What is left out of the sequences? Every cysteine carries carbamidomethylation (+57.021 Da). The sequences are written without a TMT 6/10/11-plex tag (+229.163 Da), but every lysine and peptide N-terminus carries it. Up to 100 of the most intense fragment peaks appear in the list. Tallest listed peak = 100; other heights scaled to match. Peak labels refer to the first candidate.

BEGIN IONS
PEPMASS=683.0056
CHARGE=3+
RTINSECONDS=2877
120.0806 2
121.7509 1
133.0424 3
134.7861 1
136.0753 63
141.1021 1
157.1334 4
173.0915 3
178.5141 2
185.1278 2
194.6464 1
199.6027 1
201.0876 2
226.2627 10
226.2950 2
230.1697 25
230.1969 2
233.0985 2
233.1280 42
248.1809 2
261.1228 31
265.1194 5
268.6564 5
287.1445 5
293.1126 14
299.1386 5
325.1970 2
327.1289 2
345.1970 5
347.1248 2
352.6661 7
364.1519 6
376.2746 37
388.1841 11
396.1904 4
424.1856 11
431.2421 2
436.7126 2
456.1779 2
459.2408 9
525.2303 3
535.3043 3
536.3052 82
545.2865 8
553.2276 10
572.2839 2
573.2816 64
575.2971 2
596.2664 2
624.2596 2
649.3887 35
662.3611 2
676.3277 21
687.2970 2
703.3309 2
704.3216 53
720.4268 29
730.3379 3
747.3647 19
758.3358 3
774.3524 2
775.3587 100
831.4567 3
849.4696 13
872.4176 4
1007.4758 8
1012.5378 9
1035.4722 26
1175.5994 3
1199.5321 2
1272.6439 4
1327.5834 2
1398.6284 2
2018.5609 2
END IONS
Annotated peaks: 376.2746 (y1) | 536.3052 (y2) | 268.6564 (y2 2+) | 649.3887 (y3) | 325.1970 (y3 2+) | 720.4268 (y4) | 849.4696 (y5) | 1012.5378 (y6) | 1175.5994 (y7) | 1272.6439 (y8) | 345.1970 (b1) | 459.2408 (b2) | 573.2816 (b3) | 704.3216 (b4) | 775.3587 (b5) | 872.4176 (b6) | 1035.4722 (b7) | 1327.5834 (b9) | 1398.6284 (b10) | 831.4567 (y5-H2O) | 687.2970 (b4-NH3) | 758.3358 (b5-NH3) | 431.2421 (a2) | 545.2865 (a3) | 676.3277 (a4) | 747.3647 (a5) | 1007.4758 (a7) | 157.1334 (int(AL-CO)) | 173.0915 (int(EA-CO)) | 185.1278 (int(AL)) | 201.0876 (int(EA)) | 233.1280 (int(PY-CO)) | 261.1228 (int(PY)) | 265.1194 (int(YE-CO)) | 293.1126 (int(YE)) | 364.1519 (int(YEA)) | 424.1856 (int(PYY)) | 456.1779 (int(YYE)) | 553.2276 (int(PYYE)) | 133.0424 (imm. C(cam)) | 136.0753 (imm. Y) | 230.1697 (tag ion)
Suggested sequence: DNNMAPYYEALCK (99%)
Elemental formula: C84[13C]8H141N19[15N]2O27S2; Mass error: -0.3 ppm; Bond coverage: 12 of 12; Protein: 26S proteasome non-ATPase regulatory subunit 6 (PSMD6, Q15008)

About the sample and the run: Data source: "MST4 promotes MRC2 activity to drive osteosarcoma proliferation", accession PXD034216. Taxonomy: Homo sapiens. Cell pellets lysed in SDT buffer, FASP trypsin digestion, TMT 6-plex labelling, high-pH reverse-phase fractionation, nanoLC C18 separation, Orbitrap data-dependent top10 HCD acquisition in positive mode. Recorded for this sample: strain: SaOS-2; material: osteosarcoma cells; tmt mix: MST4 overexpression and empty vector control, three replicates each. The protein sample was treated with trypsin for digestion. Fragmentation by HCD; spectra measured on Orbitrap Fusion.